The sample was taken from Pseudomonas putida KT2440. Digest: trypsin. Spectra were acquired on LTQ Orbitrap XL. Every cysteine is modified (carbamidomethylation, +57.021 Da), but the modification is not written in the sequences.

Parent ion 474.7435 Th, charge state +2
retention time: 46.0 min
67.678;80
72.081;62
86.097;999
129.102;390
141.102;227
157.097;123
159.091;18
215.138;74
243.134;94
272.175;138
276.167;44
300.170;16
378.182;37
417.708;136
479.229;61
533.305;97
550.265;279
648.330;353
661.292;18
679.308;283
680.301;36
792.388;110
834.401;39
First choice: GVIEATCAK
Chance of being right: 99%
Modifications: only the fixed ones | Formula: C39H69N11O14S | Monoisotopic mass: 947.4746 Da | Error: -2.3 ppm | Intensity explained: 68% | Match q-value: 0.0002 | Protein's organism: Pseudomonas putida | Observed mass: 947.472 Da
Interpreted peaks:
- imm(V), 72.081
- imm(L/I), 86.097
- a2, 129.102
- b2, 157.097
- internal IE-CO, 215.138
- internal IE, 243.134
- y3, 378.182
- y4, 479.229
- y5, 550.265
- y6-H2O, 661.292
- y6, 679.308
- y7, 792.388